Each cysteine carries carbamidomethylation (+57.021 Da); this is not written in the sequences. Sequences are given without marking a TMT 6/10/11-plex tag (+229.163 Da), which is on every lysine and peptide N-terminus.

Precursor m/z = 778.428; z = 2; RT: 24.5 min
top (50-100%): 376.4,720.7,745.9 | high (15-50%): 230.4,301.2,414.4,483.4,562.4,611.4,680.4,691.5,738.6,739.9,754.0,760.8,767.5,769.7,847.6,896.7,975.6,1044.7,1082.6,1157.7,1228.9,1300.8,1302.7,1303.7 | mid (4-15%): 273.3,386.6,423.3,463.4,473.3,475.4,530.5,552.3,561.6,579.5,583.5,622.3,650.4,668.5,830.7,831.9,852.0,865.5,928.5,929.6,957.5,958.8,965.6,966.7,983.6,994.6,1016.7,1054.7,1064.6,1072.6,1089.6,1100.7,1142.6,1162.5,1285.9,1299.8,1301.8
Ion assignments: 376.4 = y1, 475.4 = y2, 562.4 = y3, 691.5 = y4, 847.6 = y6, 975.6 = y7, 1142.6 = y8, 301.2 = b1, 414.4 = b2, 865.5 = b6, 994.6 = b7, 1044.7 = y8-H3PO4, 1157.7 = y9-H3PO4, 579.5 = y9-H3PO4++, 483.4 = b3-H3PO4, 611.4 = b4-H3PO4, 668.5 = b5-H3PO4, 767.5 = b6-H3PO4, 896.7 = b7-H3PO4, 983.6 = b8-H3PO4, 1064.6 = b8-NH3, 1082.6 = b9-H3PO4, 273.3 = a1, 769.7 = precursor-H2O++
Top hit: ALS(ph)QGVESVK [99%]
Molecular formula: C59[13C]8H117N14[15N]2O23P | Calculated monoisotopic mass: 1554.8424 Da | Explained intensity: 45% | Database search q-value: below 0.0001 | Protein: Mitochondrial import inner membrane translocase subunit TIM44 (TIMM44, O43615) | Organism: Homo sapiens | Observed mass: 1554.841 Da | Order not fixed by the main ion series: G5-V6

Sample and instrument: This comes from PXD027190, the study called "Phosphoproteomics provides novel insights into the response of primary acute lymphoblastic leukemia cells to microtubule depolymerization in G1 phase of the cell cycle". This sample is of Homo sapiens origin. Sample details: strain: ALL-5 primary acute lymphoblastic leukemia cells; material: cells (G1 phase, elutriated); health: acute lymphoblastic leukemia; medium: Iscove's Modified Dulbecco's Medium with supplements; extract: phosphopeptide enriched (TiO2 and Fe-NTA). The proteins had been digested by trypsin. Run on Orbitrap Fusion Lumos. Fragment masses are of low resolution, good to about 0.5 m/z.